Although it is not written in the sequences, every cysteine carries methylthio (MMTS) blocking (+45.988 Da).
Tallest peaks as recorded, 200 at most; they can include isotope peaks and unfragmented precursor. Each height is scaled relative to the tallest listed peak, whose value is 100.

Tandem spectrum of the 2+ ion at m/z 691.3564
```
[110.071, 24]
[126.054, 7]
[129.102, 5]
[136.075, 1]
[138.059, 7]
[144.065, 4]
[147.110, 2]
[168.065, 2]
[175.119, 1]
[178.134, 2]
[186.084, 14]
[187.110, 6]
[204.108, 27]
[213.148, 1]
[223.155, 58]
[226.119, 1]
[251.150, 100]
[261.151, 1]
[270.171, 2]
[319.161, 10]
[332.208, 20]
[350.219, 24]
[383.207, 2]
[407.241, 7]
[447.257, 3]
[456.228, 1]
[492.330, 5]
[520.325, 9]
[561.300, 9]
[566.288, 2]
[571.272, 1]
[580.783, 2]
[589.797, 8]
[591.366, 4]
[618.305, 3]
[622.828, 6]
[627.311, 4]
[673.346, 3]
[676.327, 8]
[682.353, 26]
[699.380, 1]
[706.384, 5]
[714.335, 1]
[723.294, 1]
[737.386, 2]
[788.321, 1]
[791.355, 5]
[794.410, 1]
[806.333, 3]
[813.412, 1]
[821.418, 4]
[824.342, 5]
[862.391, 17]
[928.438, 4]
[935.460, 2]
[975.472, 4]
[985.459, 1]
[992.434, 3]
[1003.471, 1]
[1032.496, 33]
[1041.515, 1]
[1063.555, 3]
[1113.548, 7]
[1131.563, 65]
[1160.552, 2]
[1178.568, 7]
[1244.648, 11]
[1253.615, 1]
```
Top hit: HLVGIADDNKDGK
Posterior probability: 0.99
Chemical formula: C58H96N18O21
Theoretical neutral mass: 1380.6997 Da
Precursor mass error: -1.1 ppm
Bond coverage: 12 of 12
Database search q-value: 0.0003
Source protein: Reticulocalbin-3 (HPBE_LOCUS7240, A0A183FJM4)
Position in protein: 226-238
Taxon: Heligmosomoides polygyrus
Residues the ladder does not order: none
Fragment ions:
110.071 imm. H
129.102 y(1)-H2O
187.110 y(2)-NH3
223.155 a(2)
251.150 b(2)
319.161 y(3)
332.208 b(3)-H2O
350.219 b(3)
407.241 b(4)
447.257 y(4)
492.330 a(5)
520.325 b(5)
561.300 y(5)
566.288 y(11)²⁺
580.783 b(11)-H2O²⁺
589.797 b(11)²⁺
591.366 b(6)
618.305 b(12)²⁺
622.828 y(12)²⁺
676.327 y(6)
682.353 parent-H2O²⁺
706.384 b(7)
791.355 y(7)
821.418 b(8)
862.391 y(8)
935.460 b(9)
975.472 y(9)
1032.496 y(10)
1063.555 b(10)
1113.548 y(11)-H2O
1131.563 y(11)
1244.648 y(12)

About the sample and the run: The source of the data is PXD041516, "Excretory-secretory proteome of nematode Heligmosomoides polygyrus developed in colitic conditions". Biological source: Heligmosomoides polygyrus bakeri. The study compares the excretory-secretory proteins of Heligmosomoides polygyrus bakeri fourth-stage larvae, males and females, that developed in mice with dextran sulphate sodium-induced colitis or in untreated control mice. Larvae were collected six days after infection, cultured by sex, and their secreted proteins identified by LC-MS/MS. Sample conditions: material: excretory-secretory products; time: L4 stage (6 days post infection). Enzyme: trypsin. Source instrument: LTQ Orbitrap Elite.